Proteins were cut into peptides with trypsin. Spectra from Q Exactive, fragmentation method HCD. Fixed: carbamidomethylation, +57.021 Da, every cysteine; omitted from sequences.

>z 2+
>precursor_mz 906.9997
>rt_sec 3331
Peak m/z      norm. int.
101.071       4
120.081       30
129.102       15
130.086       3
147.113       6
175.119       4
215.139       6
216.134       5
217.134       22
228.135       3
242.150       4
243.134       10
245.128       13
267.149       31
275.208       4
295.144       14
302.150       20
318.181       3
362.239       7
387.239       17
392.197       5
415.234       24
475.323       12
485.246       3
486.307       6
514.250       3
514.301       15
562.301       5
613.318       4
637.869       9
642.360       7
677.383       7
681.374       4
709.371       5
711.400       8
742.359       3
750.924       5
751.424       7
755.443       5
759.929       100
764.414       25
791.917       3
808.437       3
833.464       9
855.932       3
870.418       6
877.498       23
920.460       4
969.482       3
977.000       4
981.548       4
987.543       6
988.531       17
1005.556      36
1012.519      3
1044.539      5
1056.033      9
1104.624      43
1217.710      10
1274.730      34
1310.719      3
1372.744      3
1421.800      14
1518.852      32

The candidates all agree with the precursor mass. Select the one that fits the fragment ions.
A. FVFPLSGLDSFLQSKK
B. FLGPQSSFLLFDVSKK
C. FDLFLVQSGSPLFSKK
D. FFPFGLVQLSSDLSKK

D, i.e. FFPFGLVQLSSDLSKK.

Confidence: 99%
Ion assignments:
147.113,y1
275.208,y2
362.239,y3
475.323,y4
677.383,y6
764.414,y7
877.498,y8
1005.556,y9
1104.624,y10
1217.710,y11
1274.730,y12
637.869,y12++
1421.800,y13
711.400,y13++
1518.852,y14
759.929,y14++
833.464,y15++
295.144,b2
392.197,b3
709.371,b6
808.437,b7
129.102,y1-H2O
130.086,y1-NH3
987.543,y9-H2O
988.531,y9-NH3
750.924,y14-H2O++
267.149,a2
681.374,a6
216.134,internal-SK
217.134,internal-FP-CO
228.135,internal-VQ
242.150,internal-QL
245.128,internal-FP
302.150,internal-PFG
318.181,internal-FGL
415.234,internal-PFGL
514.301,internal-PFGLV
642.360,internal-PFGLVQ
101.071,Imm-Q
120.081,Imm-F
751.424,y14-H2O++ M+1